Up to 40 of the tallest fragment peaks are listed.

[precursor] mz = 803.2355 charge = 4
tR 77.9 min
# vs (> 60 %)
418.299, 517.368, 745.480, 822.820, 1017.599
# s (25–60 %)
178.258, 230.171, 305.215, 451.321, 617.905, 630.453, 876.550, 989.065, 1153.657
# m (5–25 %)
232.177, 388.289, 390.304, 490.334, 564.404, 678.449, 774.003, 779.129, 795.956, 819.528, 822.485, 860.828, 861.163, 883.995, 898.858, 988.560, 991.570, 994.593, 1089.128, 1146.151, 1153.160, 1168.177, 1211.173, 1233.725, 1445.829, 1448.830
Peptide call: (tmtpro)-LVIN(deam)GK(tmtpro)PITIFQERDPTNIK(tmtpro)
P(correct): 98%
Not ruled out: none found
Modifications: a TMTpro tag on the N-terminus, deamidation on N4, a TMTpro tag on K6 and a TMTpro tag on K20
Elemental formula: C128[13C]21H248N30[15N]6O40
Intensity explained: 58%
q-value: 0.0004
Measured neutral mass: 3208.913 Da
Assigned peaks: 451.321 y1, 564.404 y2, 678.449 y3, 876.550 y5, 991.570 y6, 988.560 y14++, 822.485 y16+++, 860.828 y17+++, 418.299 b1, 517.368 b2, 630.453 b3, 745.480 b4, 617.905 b6++, 390.304 a1, 490.334 int GK(tmtpro), 305.215 cleaved tag, 861.163 y17+++ iso1, 989.065 y14++ iso1

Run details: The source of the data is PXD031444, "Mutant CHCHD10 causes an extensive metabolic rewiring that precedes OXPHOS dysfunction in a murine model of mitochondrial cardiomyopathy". Sample source (organism): Mus musculus. Digested with trypsin. Mass spectrometer: Orbitrap Fusion Lumos. Fragmentation method: HCD.